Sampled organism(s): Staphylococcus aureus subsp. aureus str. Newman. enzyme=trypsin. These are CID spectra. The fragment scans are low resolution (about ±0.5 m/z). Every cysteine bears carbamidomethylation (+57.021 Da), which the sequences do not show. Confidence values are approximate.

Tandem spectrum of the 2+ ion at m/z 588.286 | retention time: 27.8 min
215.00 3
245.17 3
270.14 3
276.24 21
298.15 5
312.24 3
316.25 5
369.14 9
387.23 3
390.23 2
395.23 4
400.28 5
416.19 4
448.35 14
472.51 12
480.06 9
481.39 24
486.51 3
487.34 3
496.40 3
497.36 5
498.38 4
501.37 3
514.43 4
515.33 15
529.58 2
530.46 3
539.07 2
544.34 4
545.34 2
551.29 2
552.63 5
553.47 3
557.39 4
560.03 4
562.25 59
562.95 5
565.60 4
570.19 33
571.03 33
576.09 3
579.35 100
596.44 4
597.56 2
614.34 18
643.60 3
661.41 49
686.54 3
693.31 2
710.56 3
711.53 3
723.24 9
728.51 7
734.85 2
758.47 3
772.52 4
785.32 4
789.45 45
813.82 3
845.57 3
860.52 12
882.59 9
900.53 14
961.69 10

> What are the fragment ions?
579.35 = prec-H2O++, 562.25 = y5, 661.41 = y6, 789.45 = y7, 481.39 = y9++, 276.24 = y2, 614.34 = b6, 515.33 = b5, 900.53 = b9, 448.35 = y4, 860.52 = y8, 472.51 = y9-H2O++, 961.69 = y9, 369.14 = b4-H2O, 882.59 = b9-H2O, 728.51 = b7, 497.36 = b5-H2O, 298.15 = b3-H2O, 316.25 = b3, 596.44 = b6-H2O, 395.23 = y7++, 544.34 = y5-H2O, 772.52 = y7-NH3, 487.34 = a5, 387.23 = b4, 597.56 = b6-H2O isotope

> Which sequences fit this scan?
VDTAQVNGDTR
ID confidence: secure, 99%

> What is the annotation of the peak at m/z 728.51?
At m/z 728.51 the ion is b7, which denotes the first 7 residues (VDTAQVN), charge 1+.

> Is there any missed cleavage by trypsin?
Zero.

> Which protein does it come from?
Bifunctional autolysin (atl, P0C5Z8), residues 103 to 113 (other genes whose proteins hold it: 13).

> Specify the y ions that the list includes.
y2, y4, y5, y6, y7, y8 and y9.